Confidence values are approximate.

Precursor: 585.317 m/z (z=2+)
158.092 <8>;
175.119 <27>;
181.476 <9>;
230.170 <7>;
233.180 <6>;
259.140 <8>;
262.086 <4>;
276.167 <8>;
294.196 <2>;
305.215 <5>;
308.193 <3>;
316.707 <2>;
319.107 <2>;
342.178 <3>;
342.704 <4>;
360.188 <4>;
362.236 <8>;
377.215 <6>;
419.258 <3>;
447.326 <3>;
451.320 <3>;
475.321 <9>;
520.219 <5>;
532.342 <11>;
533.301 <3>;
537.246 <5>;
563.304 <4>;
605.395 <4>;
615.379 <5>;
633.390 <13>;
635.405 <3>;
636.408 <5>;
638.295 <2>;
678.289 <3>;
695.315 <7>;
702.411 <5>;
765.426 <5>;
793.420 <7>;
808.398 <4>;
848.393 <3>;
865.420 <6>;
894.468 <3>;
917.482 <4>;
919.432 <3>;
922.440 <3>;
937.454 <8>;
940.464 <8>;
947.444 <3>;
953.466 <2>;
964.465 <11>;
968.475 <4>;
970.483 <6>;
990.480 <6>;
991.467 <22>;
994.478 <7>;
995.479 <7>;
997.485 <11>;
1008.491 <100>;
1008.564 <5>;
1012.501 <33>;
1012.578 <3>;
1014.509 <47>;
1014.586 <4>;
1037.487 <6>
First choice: [TMTpro]-GLGTC[Carbamidomethyl]TTR
P(correct): 0.99
Molecular formula: C41[13C]7H85N13[15N]2O16S; Explained intensity: 30%; Bond coverage: 7 of 7; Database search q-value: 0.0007
Peaks accounted for: 158.092 -> y1-17, 175.119 -> y1, 259.140 -> y2-17, 276.167 -> y2, 305.215 -> tag ion, 319.107 -> int GTC[Carbamidomethyl], 360.188 -> y3-17, 362.236 -> b1, 377.215 -> y3, 447.326 -> a2, 475.321 -> b2, 520.219 -> y4-17, 532.342 -> b3, 537.246 -> y4, 605.395 -> a4, 615.379 -> b4-18, 633.390 -> b4, 638.295 -> y5, 678.289 -> y6-17, 695.315 -> y6, 765.426 -> a5, 793.420 -> b5, 808.398 -> y7, 894.468 -> b6

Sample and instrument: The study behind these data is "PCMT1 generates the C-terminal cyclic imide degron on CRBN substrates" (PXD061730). Organisms in this study: Homo sapiens and Mus musculus. Sample details: run type: fraction series; material: hippocampus; tmt channels: wild type and Crbn knockout mice (4 each); fraction: 7. For digestion, trypsin was used. Measured on Orbitrap Eclipse (HCD).